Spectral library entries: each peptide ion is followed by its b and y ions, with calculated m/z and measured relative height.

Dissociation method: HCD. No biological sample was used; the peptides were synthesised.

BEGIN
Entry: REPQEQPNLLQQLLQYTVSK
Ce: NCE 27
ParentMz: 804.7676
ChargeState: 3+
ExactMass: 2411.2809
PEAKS
147.113 (10) [y1] 234.145 (52) [y2] 286.151 (20) [b2] 320.656 (4) [b5++]
333.213 (25) [y3] 384.685 (4) [b6++] 434.261 (34) [y4] 490.233 (21) [b8++]
511.262 (13) [b4] 540.308 (4) [y9++] 546.775 (76) [b9++] 597.324 (47) [y5]
603.317 (21) [b10++] 640.305 (25) [b5] 667.347 (15) [b11++] 725.383 (44) [y6]
731.376 (19) [b12++] 768.363 (100) [b6] 787.918 (14) [b13++] 822.970 (10) [y14++]
838.467 (79) [y7] 844.460 (4) [b14++] 951.551 (36) [y8] 979.459 (25) [b8]
1079.609 (35) [y9] 1092.543 (37) [b9] 1205.627 (24) [b10] 1207.668 (74) [y10]
1320.752 (8) [y11] 1333.686 (7) [b11]
END

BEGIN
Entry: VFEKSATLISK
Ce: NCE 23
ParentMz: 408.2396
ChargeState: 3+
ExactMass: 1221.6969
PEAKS
147.113 (3) [y1] 174.118 (1) [y3++] 230.660 (2) [y4++] 234.145 (7) [y2]
247.144 (7) [b2] 281.184 (2) [y5++] 331.679 (1) [b6++] 347.229 (11) [y3]
360.219 (1) [y7++] 376.187 (1) [b3] 382.203 (2) [b7++] 424.266 (7) [y8++]
438.745 (1) [b8++] 460.313 (7) [y4] 488.787 (30) [y9++] 504.282 (1) [b4]
561.361 (4) [y5] 562.322 (100) [y10++] 591.314 (1) [b5] 632.398 (2) [y6]
662.351 (1) [b6] 719.430 (8) [y7] 763.398 (3) [b7] 847.525 (3) [y8]
876.483 (2) [b8]
END

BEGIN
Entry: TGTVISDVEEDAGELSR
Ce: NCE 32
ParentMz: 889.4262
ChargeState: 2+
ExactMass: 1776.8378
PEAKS
159.076 (7) [b2] 175.119 (10) [y1] 260.124 (30) [b3] 359.193 (23) [b4]
375.235 (5) [y3] 472.277 (9) [b5] 561.299 (11) [y5] 632.336 (28) [y6]
674.336 (5) [b7] 747.363 (10) [y7] 876.406 (20) [y8] 1005.448 (39) [y9]
1104.517 (30) [y10] 1219.544 (34) [y11] 1306.576 (100) [y12] 1419.660 (43) [y13]
END

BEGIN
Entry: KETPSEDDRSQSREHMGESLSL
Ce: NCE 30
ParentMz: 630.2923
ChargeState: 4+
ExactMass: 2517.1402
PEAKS
110.071 (6) [imm H] 132.102 (64) [y1] 219.134 (100) [y2] 258.145 (7) [b2]
359.193 (14) [b3] 638.618 (4) [b16+++] 700.640 (26) [b18+++] 720.659 (7) [y19+++]
729.650 (69) [b19+++] 767.345 (43) [b20+++] 787.347 (15) [b7] 796.356 (34) [b21+++]
957.424 (9) [b16++] 1093.972 (7) [b19++]
END

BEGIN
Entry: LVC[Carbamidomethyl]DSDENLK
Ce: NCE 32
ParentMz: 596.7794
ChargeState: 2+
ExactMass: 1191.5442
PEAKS
147.113 (24) [y1] 213.160 (36) [b2] 260.197 (4) [y2] 373.190 (8) [b3]
374.240 (10) [y3] 490.703 (40) [y8++] 503.282 (12) [y4] 540.237 (9) [y9++]
618.309 (10) [y5] 705.341 (33) [y6] 820.368 (34) [y7] 980.399 (100) [y8]
1079.467 (11) [y9]
END

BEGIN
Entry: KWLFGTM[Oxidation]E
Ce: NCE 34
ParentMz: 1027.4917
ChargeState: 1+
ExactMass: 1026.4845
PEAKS
148.060 (4) [y1] 295.096 (98) [y2] 315.182 (32) [b2] 396.144 (45) [y3]
428.266 (100) [b3] 453.165 (49) [y4] 575.334 (88) [b4] 600.233 (78) [y5]
632.355 (38) [b5] 713.317 (37) [y6] 733.403 (47) [b6] 880.439 (12) [b7]
899.397 (11) [y7]
END

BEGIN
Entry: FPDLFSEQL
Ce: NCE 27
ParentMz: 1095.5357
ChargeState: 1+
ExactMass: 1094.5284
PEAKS
245.128 (5) [b2] 260.160 (14) [y2] 360.155 (27) [b3] 389.203 (3) [y3]
473.239 (92) [b4] 476.235 (7) [y4] 620.308 (94) [b5] 623.304 (25) [y5]
707.340 (38) [b6] 736.388 (15) [y6] 836.383 (92) [b7] 851.415 (3) [y7]
948.467 (23) [y8] 964.441 (100) [b8]
END

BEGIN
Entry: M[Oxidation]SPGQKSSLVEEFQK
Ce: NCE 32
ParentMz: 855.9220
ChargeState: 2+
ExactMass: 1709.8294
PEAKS
147.113 (19) [y1] 235.075 (17) [b2] 275.171 (17) [y2] 332.127 (3) [b3]
389.149 (3) [b4] 422.240 (25) [y3] 516.263 (6) [b10++] 517.208 (5) [b5]
551.282 (20) [y4] 580.784 (6) [b11++] 645.302 (11) [b6] 645.306 (11) [b12++]
661.851 (4) [y11++] 680.325 (19) [y5] 690.362 (8) [y12++] 738.888 (100) [y13++]
779.393 (15) [y6] 782.404 (11) [y14++] 819.367 (5) [b8] 892.477 (10) [y7]
979.509 (13) [y8] 1031.519 (7) [b10] 1066.542 (42) [y9] 1160.562 (11) [b11]
1194.636 (23) [y10] 1289.604 (6) [b12] 1379.717 (10) [y12] 1436.673 (3) [b13]
1476.769 (15) [y13] 1563.801 (3) [y14]
END

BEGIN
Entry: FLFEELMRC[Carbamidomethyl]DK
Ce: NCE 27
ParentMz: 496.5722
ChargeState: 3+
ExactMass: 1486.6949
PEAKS
147.113 (3) [y1] 261.160 (12) [b2] 408.228 (1) [b3] 411.702 (1) [y6++]
476.223 (3) [y7++] 540.744 (9) [y8++] 614.278 (100) [y9++] 670.820 (18) [y10++]
709.312 (1) [y5] 822.396 (1) [y6] 951.439 (2) [y7]
END

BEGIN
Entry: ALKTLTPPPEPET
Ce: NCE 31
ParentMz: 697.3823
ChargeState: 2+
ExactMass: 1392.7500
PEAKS
120.066 (2) [y1] 185.128 (4) [b2] 249.108 (4) [y2] 313.223 (3) [b3]
346.161 (92) [y3] 363.231 (3) [b7++] 411.758 (3) [b8++] 414.271 (6) [b4]
475.203 (1) [y4] 524.805 (1) [b10++] 527.355 (8) [b5] 572.256 (9) [y5]
628.403 (54) [b6] 637.853 (1) [b12++] 669.309 (35) [y6] 725.456 (5) [b7]
766.362 (100) [y7] 822.508 (3) [b8] 867.409 (6) [y8] 919.561 (1) [b9]
1048.604 (29) [b10] 1209.636 (3) [y11] 1274.699 (1) [b12]
END